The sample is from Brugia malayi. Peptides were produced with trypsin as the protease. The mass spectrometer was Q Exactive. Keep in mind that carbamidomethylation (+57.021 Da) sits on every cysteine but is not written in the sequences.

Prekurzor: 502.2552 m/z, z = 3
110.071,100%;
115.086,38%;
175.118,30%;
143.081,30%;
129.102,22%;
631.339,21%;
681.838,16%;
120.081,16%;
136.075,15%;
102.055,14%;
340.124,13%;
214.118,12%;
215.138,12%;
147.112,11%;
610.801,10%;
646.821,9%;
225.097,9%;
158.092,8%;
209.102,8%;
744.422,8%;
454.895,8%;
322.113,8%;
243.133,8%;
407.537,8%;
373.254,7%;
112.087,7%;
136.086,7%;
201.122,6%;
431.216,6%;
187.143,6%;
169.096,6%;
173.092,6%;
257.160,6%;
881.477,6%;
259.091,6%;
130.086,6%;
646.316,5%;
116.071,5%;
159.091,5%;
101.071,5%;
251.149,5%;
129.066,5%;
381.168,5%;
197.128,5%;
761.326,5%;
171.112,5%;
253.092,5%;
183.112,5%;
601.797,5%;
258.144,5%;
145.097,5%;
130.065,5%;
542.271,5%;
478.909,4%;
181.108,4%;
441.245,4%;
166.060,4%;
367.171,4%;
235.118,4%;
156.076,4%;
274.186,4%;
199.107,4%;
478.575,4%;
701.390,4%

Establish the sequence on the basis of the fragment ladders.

Neutral mass 1503.744 Da (precursor m/z 502.2552, 3+).

y series read C-terminus first; origin at water plus a proton (19.018):
y1 175.118: +156.100 = R
y2 274.186: +99.068 = V
y3 373.254: +99.068 = V
y5 631.339: +258.085 = perhaps E + E
y6 744.422: +113.083 = L/I
y7 881.477: +137.055 = H
From the last y ion to the whole peptide (MH+): 623.27 = a gap (residues unknown)

The b ions, taken from the N-terminus, build up from a proton (1.007):
b2 143.081: +142.074 = perhaps A + A
b3 214.118: +71.037 = A
b 761.326: +547.208 = a gap (residues unknown)

Given the precursor mass, the b ion at 214.118 and the y ion at 881.477 break bonds that are 410.16 apart: a gap (residues unknown)

What the steps support is <gap 142.074>A<gap 410.16>HL<gap 258.085>VVR; they leave the rest open. L is written for L/I.

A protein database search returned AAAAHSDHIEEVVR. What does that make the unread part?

Gap 142.074 -> AA (142.074)
Gap 410.16 -> AHSD (410.155)
Gap 258.085 -> EE (258.085)
Whole peptide: calculated 1503.743 Da, measured 1503.744.

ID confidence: 99%
Interpreted peaks: {"y1": 175.12, "y2": 274.19, "y3": 373.25, "y5": 631.34, "y6": 744.42, "y7": 881.48, "y7(2+)": 441.25, "y9(2+)": 542.27, "y10(2+)": 610.80, "y11(2+)": 646.32, "y11(3+)": 431.22, "y12(2+)": 681.84, "y12(3+)": 454.90, "y13(3+)": 478.58, "b2": 143.08, "b3": 214.12, "b8": 761.33, "b8(2+)": 381.17, "y1-17": 158.09, "y2-17": 257.16, "y10-18(2+)": 601.80, "a2": 115.09, "internal-AH-28": 181.11, "internal-AH": 209.10, "internal-IE-28": 215.14, "internal-HS": 225.10, "internal-IE": 243.13, "internal-HI": 251.15, "internal-DH": 253.09, "internal-EE": 259.09, "internal-HSD-18": 322.11, "internal-HSD": 340.12, "internal-AAHS": 367.17, "imm. E": 102.06, "imm. H": 110.07, "imm. R-17": 112.09, "y13(3+) iso1": 478.91}